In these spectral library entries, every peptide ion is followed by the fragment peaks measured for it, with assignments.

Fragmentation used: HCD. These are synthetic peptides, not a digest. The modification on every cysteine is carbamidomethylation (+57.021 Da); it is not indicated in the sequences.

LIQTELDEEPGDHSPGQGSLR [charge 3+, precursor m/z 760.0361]
[101.071, 18] (Imm-Q)
[101.792, 3]
[102.055, 4] (Imm-E)
[110.071, 21] (Imm-H)
[111.071, 4]
[147.113, 9]
[153.113, 6]
[169.376, 7]
[175.118, 25] (y1)
[185.091, 9] (internal-SP)
[199.180, 62] (a2)
[212.102, 18] (internal-QT-18)
[213.086, 11] (internal-TE-18)
[213.248, 6]
[213.270, 8]
[227.175, 18] (b2)
[230.112, 11] (internal-QT)
[231.098, 23] (internal-TE)
[232.059, 7]
[242.150, 9] (internal-IQ)
[245.077, 13] (internal-DE)
[259.094, 7] (internal-EE)
[285.771, 7]
[296.123, 8]
[324.121, 10]
[341.148, 8] (internal-QTE-18)
[346.860, 7]
[359.156, 9] (internal-QTE)
[374.116, 10]
[379.175, 11] (internal-HSPG)
[432.257, 9] (y4)
[454.599, 8]
[487.196, 8]
[494.205, 11]
[536.448, 9]
[569.269, 8]
[595.292, 12] (y12-18(2+))
[604.297, 51] (y12(2+))
[606.439, 7]
[615.560, 8]
[617.337, 10] (y6)
[659.812, 13] (y13-18(2+))
[714.389, 100] (y7)
[724.323, 12]
[741.357, 10]
[771.429, 9]
[791.340, 8]
[799.358, 8]
[801.429, 41] (y8)
[903.423, 8]
[911.925, 9] (y17(2+))
[938.481, 50] (y9)
[946.015, 8]
[949.320, 9]
[1008.998, 8]
[1110.549, 11]
[1207.584, 70] (y12)
[1278.230, 8]
[1410.156, 12]
[1444.512, 8]
[1447.609, 8]
[1500.102, 8]
[1514.863, 8]
[1548.861, 8]
[1610.339, 8]
[1627.354, 8]
[1954.504, 9]
Estimated probability: 0.99

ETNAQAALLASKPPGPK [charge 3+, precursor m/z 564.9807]
[101.070, 6] (Imm-Q)
[102.055, 15] (a1)
[110.071, 24]
[112.086, 3]
[120.081, 12]
[129.065, 5]
[129.103, 24] (y1-18)
[130.087, 7] (y1-17)
[136.076, 13]
[140.071, 19]
[143.117, 5]
[147.113, 11] (y1)
[155.796, 2]
[157.134, 7] (internal-AL-28)
[158.080, 3]
[158.093, 6] (internal-NA-28)
[161.335, 4]
[168.878, 4]
[173.129, 6]
[175.119, 12]
[181.098, 4]
[185.092, 18]
[185.128, 8] (internal-AL)
[186.088, 11] (internal-NA)
[194.610, 4]
[195.076, 9]
[199.180, 13] (internal-LL-28)
[200.103, 14] (internal-AQ)
[201.123, 8]
[203.102, 13] (a2)
[207.087, 5]
[211.145, 5]
[213.087, 11] (b2-18)
[213.164, 3]
[215.138, 8]
[216.098, 5] (internal-TN)
[216.136, 7] (internal-SK)
[220.839, 4]
[226.118, 5]
[227.176, 6] (internal-LL)
[231.098, 9] (b2)
[245.459, 5]
[256.165, 25] (internal-AAL)
[271.141, 13] (internal-AQA)
[280.168, 5]
[283.103, 17]
[298.212, 5] (internal-ALL)
[309.118, 21]
[314.145, 5] (internal-NAQ)
[322.186, 4]
[327.130, 27] (b3-18)
[339.200, 7]
[367.200, 11]
[369.250, 6] (internal-AALL)
[370.174, 7]
[372.157, 5]
[384.222, 8] (internal-QAAL)
[391.235, 9] (y8(2+))
[398.169, 26] (b4-18)
[398.243, 9] (y4)
[422.162, 6]
[447.774, 11] (y9(2+))
[458.428, 5]
[463.870, 4]
[475.177, 15]
[477.283, 16]
[493.187, 8]
[495.293, 100] (y5)
[504.314, 8] (y10(2+))
[524.941, 4]
[539.830, 7] (y11(2+))
[540.342, 5]
[540.945, 5]
[562.292, 7]
[575.353, 10] (y12(2+))
[582.329, 5]
[623.387, 7] (y6)
[630.373, 6] (y13-18(2+))
[630.876, 6] (y13-17(2+))
[631.372, 9] (y13-17(2+) M+1)
[637.142, 5]
[679.899, 5]
[703.370, 8]
[710.425, 31] (y7)
[733.905, 4]
[754.293, 5]
[771.440, 5]
[781.456, 65] (y8)
[789.374, 5]
[807.424, 5]
[883.363, 5]
[894.538, 44] (y9)
[903.484, 7]
[913.375, 5]
[1007.626, 11] (y10)
[1046.426, 5]
[1078.668, 12] (y11)
[1149.684, 7] (y12)
[1162.106, 5]
[1246.879, 5]
Estimated probability: 0.99

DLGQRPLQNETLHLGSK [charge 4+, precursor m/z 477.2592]
[110.071, 19] (Imm-H)
[129.066, 2]
[129.102, 7] (y1-18)
[130.086, 5] (y1-17)
[138.092, 3]
[141.102, 7]
[147.113, 5] (y1)
[156.102, 7]
[158.069, 2]
[166.061, 1]
[169.061, 2]
[183.113, 8]
[183.149, 3] (internal-PL-28)
[184.097, 4]
[186.065, 1]
[186.087, 3] (internal-GQ)
[187.144, 2]
[189.086, 1]
[201.123, 100] (a2)
[211.145, 2] (internal-PL)
[216.134, 2] (y2-18)
[223.156, 5] (internal-LH-28)
[226.083, 3] (internal-NE-18)
[229.118, 8] (b2)
[234.145, 3] (y2)
[244.093, 2] (internal-NE)
[251.150, 13] (internal-LH)
[254.157, 5]
[262.669, 9]
[268.136, 2]
[271.158, 5] (y5(2+))
[273.155, 1] (y3-18)
[276.666, 3]
[285.180, 2]
[290.161, 1]
[291.166, 11] (y3)
[308.172, 1] (internal-HLG)
[314.194, 1]
[327.700, 1] (y6(2+))
[339.202, 2] (internal-PLQ)
[340.696, 2]
[342.188, 12] (internal-GQR)
[352.198, 5] (internal-TLH)
[364.235, 3] (internal-LHL)
[377.194, 1]
[384.272, 1]
[389.204, 2]
[395.203, 1] (internal-HLGS)
[397.717, 2]
[404.250, 16] (y4)
[413.212, 2]
[422.214, 4]
[433.739, 2] (y8-18(2+))
[439.240, 2] (internal-GQRP)
[453.240, 1]
[462.241, 2]
[463.229, 2]
[464.762, 1]
[465.284, 2] (internal-TLHL)
[467.310, 1]
[481.241, 2] (internal-ETLH)
[495.304, 3] (internal-QRPL)
[520.280, 1]
[523.301, 3] (y5-18)
[524.332, 8]
[535.300, 2]
[541.310, 17] (y5)
[548.622, 2]
[552.326, 15]
[554.297, 2]
[555.285, 1] (y10-17(2+))
[569.351, 3]
[595.279, 2]
[609.342, 2]
[629.327, 1]
[637.838, 1]
[652.390, 3]
[654.394, 9] (y6)
[663.351, 1]
[680.384, 11]
[697.411, 2]
[708.367, 1]
[721.373, 1]
[737.420, 1]
[738.398, 2] (y13-17(2+))
[755.442, 10] (y7)
[766.434, 2]
[777.398, 1]
[794.426, 5]
[866.468, 2] (y8-18)
[884.483, 3] (y8)
[895.474, 2]
[923.468, 2]
[980.502, 2]
[998.530, 4] (y9)
[1024.515, 1]
[1092.567, 1]
[1109.596, 2]
[1120.573, 2]
[1137.595, 3]
Estimated probability: 0.99

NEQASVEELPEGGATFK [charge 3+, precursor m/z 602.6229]
[101.071, 2] (Imm-Q)
[102.055, 10] (Imm-E)
[110.071, 6]
[120.080, 3] (Imm-F)
[129.102, 7] (y1-18)
[130.086, 3] (y1-17)
[136.075, 3]
[147.112, 7] (y1)
[159.113, 2]
[175.119, 5]
[196.139, 2]
[199.107, 7] (internal-PE-28)
[199.182, 2]
[200.104, 3] (internal-QA)
[200.138, 5]
[204.244, 2]
[216.097, 5] (a2)
[226.082, 4] (b2-18)
[227.102, 12] (internal-PE)
[228.132, 2]
[240.133, 2]
[241.081, 7] (internal-EE-18)
[244.092, 6] (b2)
[244.139, 3]
[245.113, 4]
[245.926, 2]
[259.092, 7] (internal-EE)
[269.127, 3]
[282.802, 2]
[282.835, 2]
[292.088, 2]
[355.124, 4] (b3-17)
[369.176, 3]
[372.150, 12] (b3)
[377.219, 4] (y3-18)
[379.671, 2]
[382.383, 2]
[385.697, 5]
[388.201, 3]
[394.700, 58] (y8-18(2+))
[403.705, 15] (y8(2+))
[416.189, 3]
[430.193, 4]
[443.191, 11] (b4)
[444.183, 4]
[448.256, 3] (y4-18)
[452.210, 3]
[482.626, 2]
[494.208, 3]
[497.245, 2]
[498.221, 2]
[499.429, 2]
[505.275, 4] (y5-18)
[512.211, 6] (b5-18)
[516.233, 3]
[521.726, 2]
[530.220, 5] (b5)
[530.297, 6]
[562.297, 44] (y6-18)
[562.788, 6]
[580.300, 3] (y6)
[593.268, 4]
[594.250, 4]
[611.280, 11] (b6-18)
[612.269, 3] (b6-17)
[614.292, 5]
[627.261, 3]
[629.293, 5] (b6)
[642.284, 10]
[660.299, 3]
[673.329, 6] (y13-18(2+))
[678.307, 3]
[691.341, 16] (y7-18)
[701.322, 3]
[708.539, 2]
[709.353, 3] (y7)
[713.335, 4]
[740.326, 4] (b7-18)
[741.310, 6] (b7-17)
[758.332, 11] (b7)
[763.864, 2]
[764.384, 2]
[770.386, 6]
[788.394, 100] (y8-18)
[806.406, 17] (y8)
[807.392, 3]
[852.331, 3]
[869.362, 6] (b8-18)
[870.357, 8] (b8-17)
[876.387, 3]
[887.372, 12] (b8)
[901.475, 5] (y9-18)
[976.302, 2]
[1001.404, 2]
[1030.518, 2] (y10-18)
[1113.688, 2]
[1150.837, 2]
[1224.050, 3]
[1390.364, 2]
[1695.486, 2]
Estimated probability: 0.99

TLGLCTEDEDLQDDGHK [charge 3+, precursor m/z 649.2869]
[101.071, 7] (Imm-Q)
[102.055, 4] (Imm-E)
[110.071, 8] (Imm-H)
[129.102, 4] (y1-18)
[130.086, 3] (y1-17)
[133.043, 21] (Imm-C(cam))
[136.075, 3]
[142.123, 3]
[143.118, 18] (internal-LG-28)
[147.113, 5] (y1)
[153.065, 3]
[156.077, 2]
[169.133, 2]
[171.076, 5]
[171.113, 7] (internal-LG)
[175.086, 3]
[175.119, 2]
[187.109, 7]
[187.144, 100] (a2)
[189.069, 3]
[189.087, 4]
[195.088, 5] (internal-GH)
[199.072, 2]
[201.122, 2] (internal-DL-28)
[203.102, 3] (internal-TE-28)
[215.104, 5]
[215.139, 19] (b2)
[217.082, 13] (internal-ED-28)
[219.077, 5]
[227.066, 2] (internal-ED-18)
[228.135, 2]
[229.118, 2] (internal-DL)
[231.098, 4] (internal-TE)
[234.090, 7] (internal-CT-28)
[240.135, 3]
[244.075, 4] (internal-CT-18)
[245.078, 5] (internal-ED)
[254.150, 2] (b3-18)
[262.085, 7] (internal-CT)
[266.159, 3] (y2-18)
[272.160, 15] (b3)
[274.123, 2] (internal-LC)
[284.127, 4]
[284.169, 5] (y2)
[286.120, 2]
[294.146, 2]
[302.136, 2]
[310.114, 2] (internal-DGH)
[323.175, 4]
[330.110, 4]
[331.144, 7] (internal-GLC)
[341.192, 15] (y3)
[341.647, 2] (y6-17(2+))
[346.125, 2] (internal-TED)
[348.120, 2]
[357.252, 3] (a4)
[360.104, 3] (internal-DED)
[373.119, 3] (internal-CTE-18)
[385.243, 2] (b4)
[391.129, 3] (internal-CTE)
[397.140, 4]
[405.229, 2]
[405.733, 3]
[406.238, 4]
[425.141, 3] (internal-DDGH)
[435.154, 4]
[456.221, 11] (y4)
[488.146, 2]
[489.136, 2]
[506.155, 5] (internal-CTED)
[508.181, 3]
[515.302, 2]
[535.195, 2]
[536.177, 3]
[553.223, 4]
[571.246, 14] (y5)
[681.296, 5] (y6-18)
[682.282, 11] (y6-17)
[699.306, 10] (y6)
[713.399, 2]
[750.229, 3]
[781.314, 3] (y13(2+))
[809.458, 3]
[810.457, 8]
[811.458, 10]
[812.383, 13] (y7)
[909.408, 2] (y8-18)
[910.390, 3] (y8-17)
[927.414, 10] (y8)
[1038.443, 4] (y9-18)
[1056.464, 6] (y9)
[1153.494, 3]
[1154.459, 3] (y10-17)
[1171.484, 11] (y10)
[1282.517, 4] (y11-18)
[1300.518, 5] (y11)
[1301.545, 3]
[1383.591, 2]
[1401.567, 5] (y12)
[1402.594, 4]
Estimated probability: 0.99